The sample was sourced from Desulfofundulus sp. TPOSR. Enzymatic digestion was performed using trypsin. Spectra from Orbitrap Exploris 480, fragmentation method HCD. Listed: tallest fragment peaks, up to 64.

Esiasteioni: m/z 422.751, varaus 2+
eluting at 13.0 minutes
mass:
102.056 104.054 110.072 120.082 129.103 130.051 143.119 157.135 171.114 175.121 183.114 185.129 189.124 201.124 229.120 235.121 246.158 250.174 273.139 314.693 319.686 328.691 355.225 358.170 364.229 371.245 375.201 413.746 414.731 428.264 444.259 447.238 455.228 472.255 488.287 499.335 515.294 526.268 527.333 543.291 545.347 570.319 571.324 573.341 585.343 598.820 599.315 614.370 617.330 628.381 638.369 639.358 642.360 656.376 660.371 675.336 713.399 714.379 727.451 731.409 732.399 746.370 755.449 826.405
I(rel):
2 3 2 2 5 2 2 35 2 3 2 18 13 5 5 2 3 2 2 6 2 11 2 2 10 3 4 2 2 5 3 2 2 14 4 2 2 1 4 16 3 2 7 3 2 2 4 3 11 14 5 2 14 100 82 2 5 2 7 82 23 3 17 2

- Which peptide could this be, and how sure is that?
  LASRVEVA
Certainty: 99%

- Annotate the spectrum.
  b6 at 656.38; y7 at 731.41; y6 at 660.37; a2 at 157.14; b2 at 185.13; b7 at 755.45; a6 at 628.38; internal SRVE at 472.26; y6-H2O at 642.36; y2 at 189.12; b6 2+ at 328.69; a7 at 727.45; b6-H2O at 638.37; y7-H2O at 713.40; internal VE-CO at 201.12; b4 at 428.26; internal VE at 229.12; b5 at 527.33; y5 at 573.34; immonium E at 102.06; b6-H2O 2+ at 319.69; p-H2O 2+ at 413.75; a5 at 499.34; y2-H2O at 171.11; y7-NH3 at 714.38

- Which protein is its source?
  SLH domain-containing protein (GFC01_09925, A0A6N7ISN9, Desulfofundulus thermobenzoicus), residues 133 to 140 (other genes whose proteins hold it: 1).